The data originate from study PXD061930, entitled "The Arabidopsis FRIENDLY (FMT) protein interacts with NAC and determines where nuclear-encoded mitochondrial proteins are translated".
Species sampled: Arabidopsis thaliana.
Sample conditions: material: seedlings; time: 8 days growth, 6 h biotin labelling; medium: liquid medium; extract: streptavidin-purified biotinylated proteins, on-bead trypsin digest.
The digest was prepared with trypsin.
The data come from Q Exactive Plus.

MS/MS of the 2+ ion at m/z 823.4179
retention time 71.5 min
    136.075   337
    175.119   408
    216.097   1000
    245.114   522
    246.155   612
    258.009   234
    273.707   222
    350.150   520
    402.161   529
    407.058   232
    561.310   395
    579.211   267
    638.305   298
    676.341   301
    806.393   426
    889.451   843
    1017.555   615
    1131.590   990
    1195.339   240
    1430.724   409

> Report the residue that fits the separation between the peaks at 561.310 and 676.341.
The gap comes to 115.031. The residue that fits is aspartate (D), residue mass 115.027.

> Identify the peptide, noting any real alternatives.
SQADINKNVDMIAAR
Probability: 0.99
Close rivals: n/a

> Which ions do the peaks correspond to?
- 175.119: y1
- 216.097: b2
- 246.155: y2
- 402.161: b4
- 561.310: y5
- 676.341: y6
- 889.451: y8
- 1017.555: y9
- 1131.590: y10
- 1430.724: y13

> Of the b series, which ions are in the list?
b2 and b4.

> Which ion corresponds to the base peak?
m/z 216.097 is due to b2, that is, the first 2 residues (SQ), charge 1+.

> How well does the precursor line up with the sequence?
Referenced to the computed m/z of 823.4200, the error is -2.5 ppm.

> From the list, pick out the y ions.
y1, y2, y5, y6, y8, y9, y10 and y13.